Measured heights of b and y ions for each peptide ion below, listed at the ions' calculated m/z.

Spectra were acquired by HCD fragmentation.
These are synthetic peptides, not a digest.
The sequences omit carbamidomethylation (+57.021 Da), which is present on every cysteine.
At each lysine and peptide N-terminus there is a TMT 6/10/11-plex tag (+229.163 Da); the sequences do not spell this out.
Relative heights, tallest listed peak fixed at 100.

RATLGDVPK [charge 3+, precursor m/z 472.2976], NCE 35
{193.639, 2%} = b1++
{237.168, 19%} = y2++
{279.682, 4%} = b3++
{364.734, 2%} = b5++
{376.276, 26%} = y1
{422.248, 100%} = b6++
{471.782, 12%} = b7++
{473.328, 56%} = y2
{520.309, 1%} = b8++
{572.397, 9%} = y3
{728.462, 1%} = b5
{744.445, 2%} = y5
{843.489, 27%} = b6
{942.557, 4%} = b7

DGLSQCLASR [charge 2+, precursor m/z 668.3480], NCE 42
{175.119, 100%} = y1
{262.151, 19%} = y2
{333.188, 22%} = y3
{345.197, 67%} = b1
{402.219, 48%} = b2
{446.272, 16%} = y4
{515.303, 79%} = b3
{602.335, 50%} = b4
{606.303, 15%} = y5
{730.393, 61%} = b5
{734.361, 9%} = y6
{821.393, 18%} = y7
{890.424, 47%} = b6
{934.477, 5%} = y8
{991.499, 79%} = y9
{1003.508, 10%} = b7
{1074.545, 5%} = b8

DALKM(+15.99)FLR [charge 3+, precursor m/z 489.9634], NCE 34
{175.119, 100%} = y1
{288.203, 69%} = y2
{345.197, 32%} = b1
{416.234, 11%} = b2
{435.271, 6%} = y3
{443.792, 59%} = b4++
{470.286, 6%} = y5++
{517.309, 49%} = b5++
{529.318, 7%} = b3
{562.347, 25%} = y7++
{590.844, 52%} = b6++
{647.386, 40%} = b7++